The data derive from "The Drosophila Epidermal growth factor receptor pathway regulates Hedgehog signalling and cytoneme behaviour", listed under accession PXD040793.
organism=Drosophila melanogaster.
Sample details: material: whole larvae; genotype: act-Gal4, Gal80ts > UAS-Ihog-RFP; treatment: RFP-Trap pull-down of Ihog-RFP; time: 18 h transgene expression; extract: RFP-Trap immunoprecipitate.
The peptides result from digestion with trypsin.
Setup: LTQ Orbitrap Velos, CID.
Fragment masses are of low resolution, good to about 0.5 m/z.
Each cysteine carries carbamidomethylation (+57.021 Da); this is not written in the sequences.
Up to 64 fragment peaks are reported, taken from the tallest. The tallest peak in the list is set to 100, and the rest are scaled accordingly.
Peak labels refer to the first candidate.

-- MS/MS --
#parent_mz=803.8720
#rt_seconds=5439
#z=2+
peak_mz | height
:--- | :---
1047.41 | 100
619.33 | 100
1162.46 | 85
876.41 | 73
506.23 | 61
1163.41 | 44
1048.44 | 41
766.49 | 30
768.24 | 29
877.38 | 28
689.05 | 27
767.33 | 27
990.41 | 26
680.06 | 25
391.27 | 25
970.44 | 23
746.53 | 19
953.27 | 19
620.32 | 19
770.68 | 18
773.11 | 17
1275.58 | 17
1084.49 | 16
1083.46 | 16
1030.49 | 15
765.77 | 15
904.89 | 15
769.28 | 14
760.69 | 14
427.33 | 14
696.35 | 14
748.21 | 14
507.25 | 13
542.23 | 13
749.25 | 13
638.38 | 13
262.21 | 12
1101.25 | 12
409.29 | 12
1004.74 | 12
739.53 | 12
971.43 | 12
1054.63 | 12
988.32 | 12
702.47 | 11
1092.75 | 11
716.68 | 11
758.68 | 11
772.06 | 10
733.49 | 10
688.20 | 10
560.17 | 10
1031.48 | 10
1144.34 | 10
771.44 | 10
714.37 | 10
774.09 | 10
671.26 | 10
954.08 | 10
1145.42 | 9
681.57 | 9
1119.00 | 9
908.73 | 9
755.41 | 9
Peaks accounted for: 262.21 y2, 391.27 y3, 506.23 y4, 619.33 y5, 876.41 y7, 990.41 y8, 1047.41 y9, 1162.46 y10, 1275.58 y11, 638.38 y11²⁺, 689.05 y12²⁺, 739.53 y13²⁺, 560.17 b5, 988.32 b9, 1030.49 y9-NH3, 542.23 b5-H2O, 714.37 b7-NH3, 970.44 b9-H2O, 1083.46 b10-H2O, 1084.49 b10-NH3, 507.25 y4+i, 620.32 y5+i, 877.38 y7+i, 1031.48 y9-NH3+i, 1048.44 y9+i, 1163.41 y10+i
Candidate: ETTLDGNAWLDESR - 99%
Formula: C67H103N19O27
Calculated monoisotopic mass: 1605.7271 Da
Mass error: +1.5 ppm
Intensity explained: 61%
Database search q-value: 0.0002
Protein match: Alpha-mannosidase (LManII, Q8IPB7)
Organism: Drosophila melanogaster
Precursor neutral mass: 1605.729 Da